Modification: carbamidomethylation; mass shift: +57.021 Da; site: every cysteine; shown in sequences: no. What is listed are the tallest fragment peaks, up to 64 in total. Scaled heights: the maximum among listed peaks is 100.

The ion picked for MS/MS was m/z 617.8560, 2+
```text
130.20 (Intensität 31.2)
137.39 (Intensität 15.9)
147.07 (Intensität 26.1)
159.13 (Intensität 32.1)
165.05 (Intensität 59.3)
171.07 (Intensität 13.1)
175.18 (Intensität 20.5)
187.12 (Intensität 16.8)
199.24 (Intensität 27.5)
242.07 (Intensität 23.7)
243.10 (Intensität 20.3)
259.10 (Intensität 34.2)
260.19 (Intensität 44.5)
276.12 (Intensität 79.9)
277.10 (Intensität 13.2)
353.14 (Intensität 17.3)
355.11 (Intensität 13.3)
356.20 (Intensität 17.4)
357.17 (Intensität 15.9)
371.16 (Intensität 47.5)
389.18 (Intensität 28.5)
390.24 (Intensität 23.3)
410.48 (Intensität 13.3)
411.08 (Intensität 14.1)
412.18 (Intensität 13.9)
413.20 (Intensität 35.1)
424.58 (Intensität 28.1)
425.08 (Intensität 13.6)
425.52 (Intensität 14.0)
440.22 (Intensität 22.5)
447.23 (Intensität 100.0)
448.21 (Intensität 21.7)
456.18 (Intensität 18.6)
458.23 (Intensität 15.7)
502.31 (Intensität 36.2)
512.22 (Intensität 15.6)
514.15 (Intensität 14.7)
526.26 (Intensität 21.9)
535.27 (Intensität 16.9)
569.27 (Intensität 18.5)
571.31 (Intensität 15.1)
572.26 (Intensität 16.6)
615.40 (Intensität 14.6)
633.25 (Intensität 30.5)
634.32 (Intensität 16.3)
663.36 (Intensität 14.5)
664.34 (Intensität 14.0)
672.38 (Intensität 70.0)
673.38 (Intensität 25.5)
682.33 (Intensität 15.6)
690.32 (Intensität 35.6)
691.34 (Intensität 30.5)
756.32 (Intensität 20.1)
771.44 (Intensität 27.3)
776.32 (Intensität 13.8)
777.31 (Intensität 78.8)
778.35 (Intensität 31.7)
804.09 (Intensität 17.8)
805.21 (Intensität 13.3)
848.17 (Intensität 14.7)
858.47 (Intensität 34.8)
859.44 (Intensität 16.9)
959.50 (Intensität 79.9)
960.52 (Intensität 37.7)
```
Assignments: 147.07 [y1] | 242.07 [y2-H2O] | 259.10 [b2-NH3] | 260.19 [y2] | 276.12 [b2] | 389.18 [y3] | 447.23 [b4-NH3] | 448.21 [b4-NH3 isotope] | 502.31 [y4] | 535.27 [a5 or y10-H2O++] | 615.40 [y5] | 672.38 [y6] | 673.38 [y6 isotope] | 771.44 [y7] | 858.47 [y8] | 859.44 [y8 isotope] | 959.50 [y9] | 960.52 [y9 isotope]
Best match: FQTSVGLIEIK
ID confidence: 99%
Runners-up: none
Modifications: none; Theoretical neutral mass: 1233.6969 Da; Cleavages seen: 9 of 10; From protein: Uncharacterized protein (Tery_2284, Q112R5); Organism: Trichodesmium erythraeum; Measured neutral mass: 1233.697 Da; Residues the ladder does not order: F1-Q2

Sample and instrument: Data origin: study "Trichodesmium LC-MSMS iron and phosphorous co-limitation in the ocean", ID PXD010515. Derived from Trichodesmium erythraeum IMS101. Conditions of this sample: strain: IMS101. Protease used: trypsin. Measured on Orbitrap Fusion. Fragment tolerance: 0.5 m/z.